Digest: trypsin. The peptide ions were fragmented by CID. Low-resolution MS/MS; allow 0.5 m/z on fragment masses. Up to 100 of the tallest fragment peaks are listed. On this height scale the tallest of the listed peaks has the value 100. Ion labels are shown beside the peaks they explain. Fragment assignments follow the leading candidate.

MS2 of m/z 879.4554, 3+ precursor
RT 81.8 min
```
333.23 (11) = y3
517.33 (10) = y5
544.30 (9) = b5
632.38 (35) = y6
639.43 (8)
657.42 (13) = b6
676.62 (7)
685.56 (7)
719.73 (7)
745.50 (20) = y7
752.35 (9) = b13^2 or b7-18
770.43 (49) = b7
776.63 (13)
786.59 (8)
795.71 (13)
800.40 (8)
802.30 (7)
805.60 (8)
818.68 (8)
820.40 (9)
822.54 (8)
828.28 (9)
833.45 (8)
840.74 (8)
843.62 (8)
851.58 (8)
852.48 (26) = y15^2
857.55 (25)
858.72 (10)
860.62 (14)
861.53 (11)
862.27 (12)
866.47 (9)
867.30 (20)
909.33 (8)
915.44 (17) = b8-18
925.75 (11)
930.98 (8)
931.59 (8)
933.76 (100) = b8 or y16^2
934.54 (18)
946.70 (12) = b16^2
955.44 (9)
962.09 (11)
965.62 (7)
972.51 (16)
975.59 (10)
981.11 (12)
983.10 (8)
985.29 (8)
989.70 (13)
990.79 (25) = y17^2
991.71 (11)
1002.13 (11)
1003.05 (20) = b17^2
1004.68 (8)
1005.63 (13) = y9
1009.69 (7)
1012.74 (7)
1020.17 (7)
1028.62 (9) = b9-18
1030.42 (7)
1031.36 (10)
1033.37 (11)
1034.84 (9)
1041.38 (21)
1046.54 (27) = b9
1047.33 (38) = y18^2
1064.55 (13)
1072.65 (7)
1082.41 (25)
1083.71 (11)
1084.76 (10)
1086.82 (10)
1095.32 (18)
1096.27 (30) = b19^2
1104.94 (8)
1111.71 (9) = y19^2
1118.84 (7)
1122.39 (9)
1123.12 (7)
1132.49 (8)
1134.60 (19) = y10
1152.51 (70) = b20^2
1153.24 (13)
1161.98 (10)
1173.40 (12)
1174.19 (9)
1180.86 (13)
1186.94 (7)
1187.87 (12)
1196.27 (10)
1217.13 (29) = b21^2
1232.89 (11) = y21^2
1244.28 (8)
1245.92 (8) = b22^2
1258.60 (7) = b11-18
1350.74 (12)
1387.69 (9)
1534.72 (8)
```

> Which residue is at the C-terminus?
That is lysine (K).

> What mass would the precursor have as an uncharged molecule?
In daltons, 2635.344, from (m/z − 1.00728) × 3.

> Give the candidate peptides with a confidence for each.
ATELELLYIDDLIEEMLDALEGK 90%

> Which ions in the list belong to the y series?
y3, y5, y6, y7, y9, y10, y15, y17, y18, y19 and y21.